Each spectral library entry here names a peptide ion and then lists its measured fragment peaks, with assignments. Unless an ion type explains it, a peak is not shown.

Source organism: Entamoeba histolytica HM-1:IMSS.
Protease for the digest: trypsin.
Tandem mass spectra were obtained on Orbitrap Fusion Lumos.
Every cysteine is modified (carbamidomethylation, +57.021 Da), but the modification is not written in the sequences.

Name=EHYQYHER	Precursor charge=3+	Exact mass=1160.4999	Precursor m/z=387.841
# m/z | Relative intensity | ion
136.076 | 999 | immonium Y
175.119 | 426 | y1
221.115 | 223 | y3^2+
239.114 | 72 | a2
249.098 | 588 | b2-H2O
267.109 | 162 | b2
273.135 | 72 | internal-HY-CO
286.151 | 48 | y2-H2O
287.135 | 49 | y2-NH3
292.130 | 124 | internal-YQ
301.130 | 80 | internal-HY
302.646 | 71 | y4^2+
304.161 | 389 | y2
344.826 | 401 | y7^3+
357.670 | 105 | y5-H2O^2+
358.162 | 164 | y5-NH3^2+
381.837 | 264 | precursor-H2O^3+
412.160 | 161 | b3-H2O
429.187 | 113 | internal-HYQ
430.173 | 59 | b3
441.221 | 465 | y3
448.207 | 213 | y6^2+
540.220 | 96 | b4-H2O
604.284 | 449 | y4
715.315 | 102 | y5-NH3
732.343 | 166 | y5
$$$$
ID confidence: high

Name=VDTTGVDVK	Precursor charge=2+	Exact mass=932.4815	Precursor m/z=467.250
# m/z | Relative intensity | ion
129.102 | 535 | y1-H2O
130.086 | 291 | y1-NH3
147.113 | 558 | y1
175.108 | 96 | internal-TT-CO
185.092 | 89 | internal-TT-H2O
187.108 | 810 | a2
203.103 | 136 | internal-TT
215.103 | 885 | b2
217.082 | 97 | internal-DT
228.171 | 75 | y2-H2O
246.181 | 860 | y2
272.124 | 241 | internal-GVD
298.140 | 89 | b3-H2O
316.151 | 71 | b3
343.198 | 83 | y3-H2O
361.208 | 290 | y3
371.193 | 175 | internal-GVDV
373.172 | 217 | internal-TGVD
408.708 | 72 | y8-H2O^2+
456.209 | 177 | b5-H2O
458.247 | 93 | precursor-H2O^2+
458.739 | 179 | precursor-NH3^2+
460.277 | 76 | y4
474.220 | 186 | b5
517.298 | 516 | y5
555.278 | 72 | b6-H2O
618.350 | 422 | y6
670.307 | 76 | b7-H2O
719.392 | 999 | y7
816.410 | 328 | y8-H2O
834.419 | 829 | y8
$$$$
ID confidence: high